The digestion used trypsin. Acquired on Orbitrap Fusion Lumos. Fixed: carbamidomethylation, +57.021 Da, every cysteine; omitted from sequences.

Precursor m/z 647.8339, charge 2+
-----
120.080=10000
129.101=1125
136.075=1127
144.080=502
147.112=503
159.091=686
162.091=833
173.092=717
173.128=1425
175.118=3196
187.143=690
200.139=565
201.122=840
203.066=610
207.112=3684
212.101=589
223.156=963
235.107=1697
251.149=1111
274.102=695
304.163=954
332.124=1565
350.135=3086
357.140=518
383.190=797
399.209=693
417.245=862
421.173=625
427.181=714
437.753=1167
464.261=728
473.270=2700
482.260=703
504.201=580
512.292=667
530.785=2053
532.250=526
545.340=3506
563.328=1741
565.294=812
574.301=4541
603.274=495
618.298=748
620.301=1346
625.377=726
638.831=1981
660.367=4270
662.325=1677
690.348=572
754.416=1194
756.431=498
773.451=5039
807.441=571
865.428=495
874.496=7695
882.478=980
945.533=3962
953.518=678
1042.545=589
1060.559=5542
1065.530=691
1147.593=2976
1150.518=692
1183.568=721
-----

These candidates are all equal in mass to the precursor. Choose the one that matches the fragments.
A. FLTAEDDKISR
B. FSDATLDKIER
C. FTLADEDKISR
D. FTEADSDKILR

Selected: B, FSDATLDKIER. Series b and y, matched ions: 3 for A, 17 for B, 3 for C and 3 for D.

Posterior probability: 0.99
Matched peaks:
120.080  imm. F
173.092  internal AT
175.118  y(1)
203.066  internal SD
207.112  a(2)
235.107  b(2)
274.102  internal SDA
304.163  y(2)
332.124  b(3)-H2O
350.135  b(3)
417.245  y(3)
421.173  b(4)
437.753  y(7)^2
473.270  y(8)^2
530.785  y(9)^2
545.340  y(4)
565.294  y(10)-H2O^2
574.301  y(10)^2
638.831  p-H2O^2
660.367  y(5)
756.431  y(6)-NH3
773.451  y(6)
874.496  y(7)
945.533  y(8)
1042.545  y(9)-H2O
1060.559  y(9)
1147.593  y(10)